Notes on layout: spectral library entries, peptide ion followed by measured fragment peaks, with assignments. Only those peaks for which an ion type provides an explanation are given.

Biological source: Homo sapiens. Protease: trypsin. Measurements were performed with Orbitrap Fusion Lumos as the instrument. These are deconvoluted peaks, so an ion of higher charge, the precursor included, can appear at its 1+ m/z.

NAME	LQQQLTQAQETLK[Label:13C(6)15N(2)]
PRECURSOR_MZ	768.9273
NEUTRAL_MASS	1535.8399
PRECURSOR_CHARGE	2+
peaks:
1. 137.116; 27 <y1-H2O>
2. 155.127; 89 <y1>
3. 214.155; 30 <a2>
4. 225.123; 106 <b2-NH3>
5. 242.150; 413 <b2>
6. 257.125; 143 <internal QQ>
7. 268.211; 39 <y2>
8. 329.146; 19 <internal AQE>
9. 353.182; 143 <b3-NH3>
10. 369.259; 90 <y3>
11. 370.209; 224 <b3>
12. 385.183; 20 <internal QQQ>
13. 481.241; 36 <b4-NH3>
14. 498.267; 110 <b4>
15. 498.303; 66 <y4>
16. 575.320; 26 <y10-H2O++>
17. 583.356; 26 <a5>
18. 609.335; 17 <y5-NH3>
19. 611.352; 101 <b5>
20. 626.361; 139 <y5>
21. 694.384; 28 <b6-H2O>
22. 697.398; 302 <y6>
23. 808.433; 57 <y7-NH3>
24. 825.459; 290 <y7>
25. 908.501; 18 <y8-H2O>
26. 926.505; 999 <y8>
27. 1149.632; 25 <y10-H2O>
28. 1167.647; 597 <y10>
29. 1277.693; 604 <y11-H2O>
30. 1278.679; 296 <y11-NH3>
31. 1295.707; 872 <y11>
32. 1405.755; 234 <y12-H2O>
Confidence in the match: very strong

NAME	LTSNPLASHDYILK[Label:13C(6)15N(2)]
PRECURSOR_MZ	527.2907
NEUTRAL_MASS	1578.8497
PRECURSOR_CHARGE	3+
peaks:
1. 136.076; 146 <immonium Y>
2. 137.116; 44 <y1-H2O>
3. 155.127; 66 <y1>
4. 187.144; 235 <a2>
5. 197.128; 42 <b2-H2O>
6. 202.082; 53 <internal SN>
7. 215.139; 153 <b2>
8. 268.211; 75 <y2>
9. 284.160; 52 <b3-H2O>
10. 544.361; 46 <y4>
11. 883.479; 169 <y7>
12. 954.517; 308 <y8>
13. 1067.598; 62 <y9>
14. 1164.651; 999 <y10>
15. 1278.692; 156 <y11>
16. 1348.703; 73 <y12-NH3>
17. 1365.727; 519 <y12>
18. 1466.774; 332 <y13>
19. 1579.874; 64 <precursor>
Confidence in the match: very strong

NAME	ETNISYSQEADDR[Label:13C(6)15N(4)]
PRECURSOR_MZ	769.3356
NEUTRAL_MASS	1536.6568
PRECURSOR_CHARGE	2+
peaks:
1. 185.127; 31 <y1>
2. 200.139; 41 <internal NI-CO>
3. 203.103; 13 <a2>
4. 213.087; 24 <b2-H2O>
5. 216.098; 15 <internal TN>
6. 228.134; 14 <internal NI>
7. 231.097; 34 <b2>
8. 300.154; 57 <y2>
9. 327.130; 147 <b3-H2O>
10. 345.141; 135 <b3>
11. 415.183; 16 <y3>
12. 430.230; 47 <a4>
13. 440.215; 33 <b4-H2O>
14. 458.226; 50 <b4>
15. 486.217; 40 <y4>
16. 527.246; 27 <b5-H2O>
17. 545.257; 14 <b5>
18. 615.260; 35 <y5>
19. 690.314; 11 <b6-H2O>
20. 743.319; 40 <y6>
21. 830.353; 271 <y7>
22. 993.417; 315 <y8>
23. 1062.435; 21 <y9-H2O>
24. 1080.448; 999 <y9>
25. 1193.532; 152 <y10>
26. 1307.577; 71 <y11>
Confidence in the match: very strong